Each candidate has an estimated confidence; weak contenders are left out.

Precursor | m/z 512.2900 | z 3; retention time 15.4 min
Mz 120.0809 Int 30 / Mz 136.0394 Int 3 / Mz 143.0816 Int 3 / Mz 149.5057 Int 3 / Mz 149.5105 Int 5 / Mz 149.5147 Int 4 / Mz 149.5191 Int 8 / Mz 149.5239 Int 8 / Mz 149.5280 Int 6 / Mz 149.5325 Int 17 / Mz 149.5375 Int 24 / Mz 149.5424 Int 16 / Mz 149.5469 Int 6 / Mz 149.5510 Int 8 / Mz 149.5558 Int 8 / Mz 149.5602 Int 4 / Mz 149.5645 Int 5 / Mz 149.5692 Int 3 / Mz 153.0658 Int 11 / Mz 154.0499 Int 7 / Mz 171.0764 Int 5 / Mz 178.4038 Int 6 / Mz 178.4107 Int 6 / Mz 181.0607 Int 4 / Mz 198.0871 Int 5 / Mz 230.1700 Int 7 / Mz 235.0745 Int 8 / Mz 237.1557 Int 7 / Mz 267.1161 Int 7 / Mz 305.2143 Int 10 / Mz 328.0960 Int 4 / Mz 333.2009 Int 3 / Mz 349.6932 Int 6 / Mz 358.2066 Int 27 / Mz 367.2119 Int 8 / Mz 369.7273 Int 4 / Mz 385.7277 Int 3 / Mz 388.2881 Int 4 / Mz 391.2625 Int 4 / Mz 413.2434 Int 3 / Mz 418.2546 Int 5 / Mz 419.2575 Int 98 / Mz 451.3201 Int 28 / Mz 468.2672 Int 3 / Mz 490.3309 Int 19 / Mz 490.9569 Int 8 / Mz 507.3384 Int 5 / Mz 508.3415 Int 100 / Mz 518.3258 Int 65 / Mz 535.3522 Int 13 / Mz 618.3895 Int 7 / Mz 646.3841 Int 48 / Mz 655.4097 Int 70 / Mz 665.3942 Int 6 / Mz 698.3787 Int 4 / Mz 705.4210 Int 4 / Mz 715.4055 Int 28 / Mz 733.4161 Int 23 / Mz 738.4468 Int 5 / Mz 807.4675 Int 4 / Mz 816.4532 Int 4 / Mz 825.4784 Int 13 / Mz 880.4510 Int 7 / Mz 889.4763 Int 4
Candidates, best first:
#1 (tmtpro)-NVQSM(ox)FGK(tmtpro): high
PTMs: a TMTpro tag on the N-terminus, oxidation on M5 and a TMTpro tag on K8
Molecular formula: C55[13C]14H113N13[15N]4O19S
Calculated mass: 1533.8470 Da
Matched intensity: 66%
Bond coverage: 7 of 7
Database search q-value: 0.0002
Protein match: Integrator complex subunit 14 (INTS14, Q96SY0)
Organism: Homo sapiens
Order taken from the database: none
Fragment ions: 120.0809 imm(F); 235.0745 int SM(ox); 305.2143 tag ion; 391.2625 a1; 419.2575 b1; 451.3201 y1; 490.3309 a2; 490.9569 parent-CH4SO+++; 508.3415 y2; 518.3258 b2; 618.3895 a3; 646.3841 b3; 655.4097 y3; 705.4210 a4; 715.4055 b4-H2O; 733.4161 b4; 738.4468 y4-CH4SO; 816.4532 b5-CH4SO; 825.4784 y5-CH4SO; 880.4510 b5; 889.4763 y5

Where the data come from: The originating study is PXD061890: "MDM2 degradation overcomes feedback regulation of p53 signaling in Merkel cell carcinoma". Sample: Homo sapiens. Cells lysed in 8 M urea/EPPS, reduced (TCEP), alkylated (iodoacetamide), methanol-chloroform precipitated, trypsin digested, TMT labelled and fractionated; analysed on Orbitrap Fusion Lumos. The sample was digested using trypsin. The instrument was Orbitrap Fusion Lumos, and the fragmentation method was HCD.